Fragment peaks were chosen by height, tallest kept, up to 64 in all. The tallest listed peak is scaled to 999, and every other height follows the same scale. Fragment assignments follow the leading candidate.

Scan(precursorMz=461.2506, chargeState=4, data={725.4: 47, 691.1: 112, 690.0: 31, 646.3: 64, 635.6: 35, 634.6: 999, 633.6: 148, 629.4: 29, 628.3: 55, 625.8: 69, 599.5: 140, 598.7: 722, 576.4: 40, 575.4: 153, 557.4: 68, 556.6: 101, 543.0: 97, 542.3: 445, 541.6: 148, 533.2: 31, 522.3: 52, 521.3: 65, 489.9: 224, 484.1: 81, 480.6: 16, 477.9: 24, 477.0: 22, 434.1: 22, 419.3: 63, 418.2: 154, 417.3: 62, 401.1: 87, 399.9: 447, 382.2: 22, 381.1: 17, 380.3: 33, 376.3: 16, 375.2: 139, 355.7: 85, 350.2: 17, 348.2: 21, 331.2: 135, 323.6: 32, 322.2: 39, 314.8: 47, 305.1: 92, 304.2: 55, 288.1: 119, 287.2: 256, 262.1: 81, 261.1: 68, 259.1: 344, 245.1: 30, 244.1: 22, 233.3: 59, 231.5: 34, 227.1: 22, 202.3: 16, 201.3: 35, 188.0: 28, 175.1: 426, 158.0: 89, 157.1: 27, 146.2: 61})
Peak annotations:
158.0 y1-NH3
175.1 y1
244.1 y2-H2O
262.1 y2
375.2 y3
376.3 y3 13C
382.2 a3
399.9 b10^3
542.3 b9^2
575.4 y5
576.4 y5 13C
598.7 b10^2
634.6 b11^2
646.3 y6
691.1 b12^2
Peptide: RRPLN(deam)NN(deam)SEIALSLSR [40%] or RRPLNN(deam)N(deam)SEIALSLSR [35%] or RRPLN(deam)N(deam)NSEIALSLSR [25%]

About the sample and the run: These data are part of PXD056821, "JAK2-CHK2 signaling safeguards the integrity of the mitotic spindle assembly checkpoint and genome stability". The sample originates from Homo sapiens. Myc-CHK2 immunoprecipitated with anti-myc from transfected HEK293T lysates (TEGN buffer with phosphatase inhibitors), SDS-PAGE, LC-MS/MS phosphopeptide analysis on LTQ Orbitrap Elite. Conditions of this sample: strain: HEK293T; material: anti-myc immunoprecipitate from cell lysate; treatment: untreated; medium: DMEM with 10% fetal bovine serum; extract: anti-myc immunoprecipitation. Instrument for these spectra: LTQ Orbitrap Elite. The fragment scans are low resolution (about ±0.5 m/z).